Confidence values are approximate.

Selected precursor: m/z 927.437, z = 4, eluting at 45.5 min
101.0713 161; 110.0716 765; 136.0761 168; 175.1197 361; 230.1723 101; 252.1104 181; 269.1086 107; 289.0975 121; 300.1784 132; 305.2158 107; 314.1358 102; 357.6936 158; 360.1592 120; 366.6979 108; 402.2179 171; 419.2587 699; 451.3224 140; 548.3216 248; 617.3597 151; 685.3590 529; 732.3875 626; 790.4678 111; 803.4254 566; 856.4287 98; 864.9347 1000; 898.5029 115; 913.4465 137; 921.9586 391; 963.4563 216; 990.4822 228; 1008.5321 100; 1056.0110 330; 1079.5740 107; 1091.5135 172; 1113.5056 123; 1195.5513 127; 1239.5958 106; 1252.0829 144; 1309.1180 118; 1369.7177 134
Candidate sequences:
1. [TMTpro]-NPTDAC[Carbamidomethyl]QLNYDMHNPFDIC[Carbamidomethyl]AASYRPIYR: 99%
Mods: a TMTpro tag on the N-terminus, carbamidomethylation on C6 and carbamidomethylation on C19 | Elemental formula: C155[13C]7H241N43[15N]2O49S3 | Calculated mass: 3705.7087 Da | Protein match: Coatomer subunit alpha (Copa, Q8CIE6) | Location: 1151-1178 | Measured neutral mass: 3705.719 Da
Ion assignments:
864.9347 → y14++
110.0716 → immonium H
419.2587 → b1+
732.3875 → b4+
803.4254 → b5+
685.3590 → y11++
921.9586 → y15++
175.1197 → y1+
1056.0110 → y17++
548.3216 → y4+
990.4822 → y16++
963.4563 → b6+
252.1104 → internal HN
1091.5135 → b7+
136.0761 → immonium Y
101.0713 → immonium Q
617.3597 → b3+
1252.0829 → y20++
913.4465 → y15-NH3++
1369.7177 → y11+
289.0975 → internal C[Carbamidomethyl]Q
360.1592 → internal PFD
305.2158 → tag ion
269.1086 → internal MH
1079.5740 → y9-NH3+
1239.5958 → y10-NH3+
314.1358 → internal PTD
1008.5321 → y8-NH3+

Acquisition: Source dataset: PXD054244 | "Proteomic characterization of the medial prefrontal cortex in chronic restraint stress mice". Taxon: Mus musculus. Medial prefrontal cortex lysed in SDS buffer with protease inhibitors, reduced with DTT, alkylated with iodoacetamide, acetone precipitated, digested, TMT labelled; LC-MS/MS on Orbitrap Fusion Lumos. Conditions of this sample: material: medial prefrontal cortex. Digested with trypsin. MS instrument: Orbitrap Fusion Lumos.